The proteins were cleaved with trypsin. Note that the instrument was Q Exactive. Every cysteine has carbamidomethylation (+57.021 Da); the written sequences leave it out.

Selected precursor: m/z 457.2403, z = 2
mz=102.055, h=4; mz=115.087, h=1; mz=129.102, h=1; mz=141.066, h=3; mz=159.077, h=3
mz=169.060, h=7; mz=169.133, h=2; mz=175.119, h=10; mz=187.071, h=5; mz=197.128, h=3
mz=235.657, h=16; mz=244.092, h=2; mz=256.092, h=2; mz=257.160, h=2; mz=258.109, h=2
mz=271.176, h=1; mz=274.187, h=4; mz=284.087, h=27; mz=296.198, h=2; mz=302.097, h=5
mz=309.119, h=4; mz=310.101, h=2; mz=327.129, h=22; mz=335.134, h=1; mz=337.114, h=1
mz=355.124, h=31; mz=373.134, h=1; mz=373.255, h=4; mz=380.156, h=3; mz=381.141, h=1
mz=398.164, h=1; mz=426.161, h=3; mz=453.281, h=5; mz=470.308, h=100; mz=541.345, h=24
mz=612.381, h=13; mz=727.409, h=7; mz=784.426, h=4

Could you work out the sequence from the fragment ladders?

The precursor sits at m/z 457.2403 with charge 2+, so the neutral mass is 912.466 Da.

y ions read from the C-terminal end; the starting point is water plus a proton (19.018):
y1 175.119: +156.101 = R
y2 274.187: +99.068 = V
y3 373.255: +99.068 = V
y4 470.308: +97.053 = P
y5 541.345: +71.037 = A
y6 612.381: +71.036 = A
y7 727.409: +115.028 = D
y8 784.426: +57.017 = G
MH+ minus the last y ion: 129.05 = E

Stepping through the b ions from the N-terminus, beginning from a proton (1.007):
b 187.071: +186.064 = a gap that fits W, or A + D, or E + G (order open)
b 302.097: +115.026 = D
b 373.134: +71.037 = A

The match is EGDAAPVVR (calculated mass 912.466 Da).

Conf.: almost certain
Fragment assignments: 175.119: y1 | 274.187: y2 | 373.255: y3 | 470.308: y4 | 235.657: y4++ | 541.345: y5 | 271.176: y5++ | 612.381: y6 | 727.409: y7 | 784.426: y8 | 187.071: b2 | 302.097: b3 | 373.134: b4 | 257.160: y2-NH3 | 453.281: y4-NH3 | 169.060: b2-H2O | 284.087: b3-H2O | 355.124: b4-H2O | 426.161: b5-H2O | 102.055: a1 | 159.077: a2 | 169.133: internal PV-CO | 197.128: internal PV | 244.092: internal GDA | 258.109: internal DAA | 296.198: internal PVV